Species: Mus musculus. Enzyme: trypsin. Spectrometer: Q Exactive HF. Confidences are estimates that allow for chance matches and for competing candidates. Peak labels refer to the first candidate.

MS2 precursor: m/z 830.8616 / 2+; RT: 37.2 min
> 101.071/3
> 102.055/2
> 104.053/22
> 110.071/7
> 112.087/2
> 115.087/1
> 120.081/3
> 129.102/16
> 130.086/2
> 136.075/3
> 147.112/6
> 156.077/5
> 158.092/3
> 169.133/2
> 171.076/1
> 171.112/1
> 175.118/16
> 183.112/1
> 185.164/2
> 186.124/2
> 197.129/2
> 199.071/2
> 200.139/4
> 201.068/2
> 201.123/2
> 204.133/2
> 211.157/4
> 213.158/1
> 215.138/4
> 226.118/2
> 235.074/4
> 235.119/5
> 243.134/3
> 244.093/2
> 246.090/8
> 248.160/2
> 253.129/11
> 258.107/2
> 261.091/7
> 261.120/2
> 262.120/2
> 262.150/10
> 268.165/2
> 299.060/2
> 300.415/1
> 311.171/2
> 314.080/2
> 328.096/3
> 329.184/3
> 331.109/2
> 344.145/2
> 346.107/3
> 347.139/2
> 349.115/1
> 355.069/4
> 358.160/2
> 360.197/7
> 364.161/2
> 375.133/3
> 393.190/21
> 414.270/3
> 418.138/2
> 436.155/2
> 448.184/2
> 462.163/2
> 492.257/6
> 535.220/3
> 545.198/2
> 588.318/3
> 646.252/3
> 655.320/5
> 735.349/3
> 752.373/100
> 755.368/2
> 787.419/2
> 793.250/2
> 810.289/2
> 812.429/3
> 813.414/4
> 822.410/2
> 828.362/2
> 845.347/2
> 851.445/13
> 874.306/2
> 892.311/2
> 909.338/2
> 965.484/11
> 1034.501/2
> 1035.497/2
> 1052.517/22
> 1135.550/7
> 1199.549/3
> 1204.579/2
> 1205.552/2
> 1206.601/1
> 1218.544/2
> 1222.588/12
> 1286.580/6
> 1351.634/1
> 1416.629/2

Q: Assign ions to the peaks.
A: 102.055 (E immonium), 104.053 (M immonium), 112.087 (R-NH3 immonium), 136.075 (Y immonium), 158.092 (y1-NH3+), 169.133 (internal VP-CO), 175.118 (y1+), 197.129 (internal VP), 235.074 (internal SM[Oxidation]), 246.090 (b3+), 261.091 (internal ME), 261.120 (internal PY), 262.150 (y2+), 311.171 (internal NVP), 347.139 (a4+), 349.115 (internal M[Oxidation]SN), 375.133 (b4+), 393.190 (y3+), 448.184 (internal M[Oxidation]SNV), 462.163 (b5+), 492.257 (y4+), 545.198 (b6-CH4SO+), 655.320 (y5+), 735.349 (y6-NH3+), 752.373 (y6+), 793.250 (b8-NH3+), 845.347 (b9-CH4SO+), 851.445 (y7+), 892.311 (b9-NH3+), 909.338 (b9+), 965.484 (y8+), 1034.501 (y9-H2O+), 1035.497 (y9-NH3+), 1052.517 (y9+), 1135.550 (y10-CH4SO+), 1199.549 (y10+), 1222.588 (y11-CH4SO+), 1286.580 (y11+), 1351.634 (y12-CH4SO+)

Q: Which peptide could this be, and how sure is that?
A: GGMESM[Oxidation]SNVPYVMSR - 99%

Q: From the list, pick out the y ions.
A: y1, y2, y3, y4, y5, y6, y7, y8, y9, y10 and y11.

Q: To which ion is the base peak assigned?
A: m/z 752.373 = y6+; the last 6 residues (PYVMSR), charge 1+.

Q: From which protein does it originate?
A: Acetyl-CoA acetyltransferase, mitochondrial (Acat1, Q8QZT1), residues 148 to 162.